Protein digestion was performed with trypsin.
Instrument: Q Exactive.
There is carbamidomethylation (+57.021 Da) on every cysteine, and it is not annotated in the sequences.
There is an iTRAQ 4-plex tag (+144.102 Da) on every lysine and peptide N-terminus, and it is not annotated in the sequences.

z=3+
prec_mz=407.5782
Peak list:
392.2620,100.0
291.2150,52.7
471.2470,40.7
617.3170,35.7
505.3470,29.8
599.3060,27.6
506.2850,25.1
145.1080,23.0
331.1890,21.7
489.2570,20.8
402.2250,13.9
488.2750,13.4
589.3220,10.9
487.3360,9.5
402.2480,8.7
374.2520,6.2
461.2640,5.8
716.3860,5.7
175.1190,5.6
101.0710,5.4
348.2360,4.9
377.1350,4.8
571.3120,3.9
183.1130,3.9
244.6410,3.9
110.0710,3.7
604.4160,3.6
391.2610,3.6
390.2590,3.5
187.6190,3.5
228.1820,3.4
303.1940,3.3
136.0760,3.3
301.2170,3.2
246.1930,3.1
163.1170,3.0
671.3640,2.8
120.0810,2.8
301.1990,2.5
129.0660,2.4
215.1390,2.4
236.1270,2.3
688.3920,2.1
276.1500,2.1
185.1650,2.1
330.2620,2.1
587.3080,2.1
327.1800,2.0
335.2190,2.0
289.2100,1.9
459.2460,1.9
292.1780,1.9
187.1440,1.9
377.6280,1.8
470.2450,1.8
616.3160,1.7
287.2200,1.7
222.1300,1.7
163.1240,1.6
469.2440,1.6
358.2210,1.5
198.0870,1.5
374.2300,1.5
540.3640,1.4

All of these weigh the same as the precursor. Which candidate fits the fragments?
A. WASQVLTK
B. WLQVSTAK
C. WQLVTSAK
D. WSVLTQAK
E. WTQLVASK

Answer: A
Matched b and y ions stand at 9 for A, 2 for B, 3 for C, 2 for D and 2 for E.

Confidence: 99%
Interpreted peaks:
291.2150	y_1 +K
392.2620	y_2 +T
505.3470	y_3 +L
604.4160	y_4 +V
331.1890	b_1 +W
402.2250	b_2 +A
489.2570	b_3 +S
617.3170	b_4 +Q
716.3860	b_5 +V
374.2520	y_2-H2O
487.3360	y_3-H2O
471.2470	b_3-H2O
599.3060	b_4-H2O
303.1940	a_1
374.2300	a_2
461.2640	a_3
589.3220	a_4
688.3920	a_5
187.1440	int. LT-CO
215.1390	int. LT
101.0710	Q immonium
145.1080	whole tag